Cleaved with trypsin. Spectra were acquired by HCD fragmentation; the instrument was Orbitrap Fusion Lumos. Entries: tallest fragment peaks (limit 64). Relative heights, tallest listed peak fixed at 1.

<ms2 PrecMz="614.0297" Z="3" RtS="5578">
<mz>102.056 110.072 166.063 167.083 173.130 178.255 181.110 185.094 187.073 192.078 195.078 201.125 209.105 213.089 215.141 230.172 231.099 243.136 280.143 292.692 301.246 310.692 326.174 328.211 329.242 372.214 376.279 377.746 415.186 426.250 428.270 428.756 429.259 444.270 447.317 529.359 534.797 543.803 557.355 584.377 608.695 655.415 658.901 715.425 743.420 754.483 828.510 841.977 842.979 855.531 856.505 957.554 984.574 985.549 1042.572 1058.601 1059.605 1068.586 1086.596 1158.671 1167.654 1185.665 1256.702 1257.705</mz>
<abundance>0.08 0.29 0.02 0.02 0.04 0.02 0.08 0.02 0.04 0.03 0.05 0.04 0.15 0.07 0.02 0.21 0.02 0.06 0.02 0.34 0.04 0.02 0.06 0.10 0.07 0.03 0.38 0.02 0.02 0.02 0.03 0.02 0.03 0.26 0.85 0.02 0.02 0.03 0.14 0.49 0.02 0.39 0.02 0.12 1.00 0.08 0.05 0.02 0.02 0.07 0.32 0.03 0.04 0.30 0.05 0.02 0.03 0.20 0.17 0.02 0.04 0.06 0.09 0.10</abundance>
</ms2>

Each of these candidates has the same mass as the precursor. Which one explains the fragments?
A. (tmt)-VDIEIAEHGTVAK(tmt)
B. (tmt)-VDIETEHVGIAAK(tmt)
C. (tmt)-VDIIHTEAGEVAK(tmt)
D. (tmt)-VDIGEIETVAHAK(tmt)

D; (tmt)-VDIGEIETVAHAK(tmt).

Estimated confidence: 0.99
Peak identities: y1 (376.279) | y2 (447.317) | y3 (584.377) | y3++ (292.692) | y4 (655.415) | y4++ (328.211) | y5 (754.483) | y5++ (377.746) | y6 (855.531) | y6++ (428.270) | y7 (984.574) | b1 (329.242) | b2 (444.270) | b3 (557.355) | b5 (743.420) | b6 (856.505) | b7 (985.549) | b8 (1086.596) | b9 (1185.665) | b10 (1256.702) | b8-H2O (1068.586) | b9-H2O (1167.654) | a1 (301.246) | a3 (529.359) | a5 (715.425) | a6 (828.510) | a7 (957.554) | a8 (1058.601) | internal TV-CO (173.130) | internal AH-CO (181.110) | internal GE (187.073) | internal TV (201.125) | internal AH (209.105) | internal ET-H2O (213.089) | internal EI-CO (215.141) | internal ET (231.099) | internal EI (243.136) | internal AHA (280.143) | internal DIGE (415.186) | immonium E (102.056) | immonium H (110.072) | cleaved tag (230.172) | a8 M+1 (1059.605) | b10 M+1 (1257.705)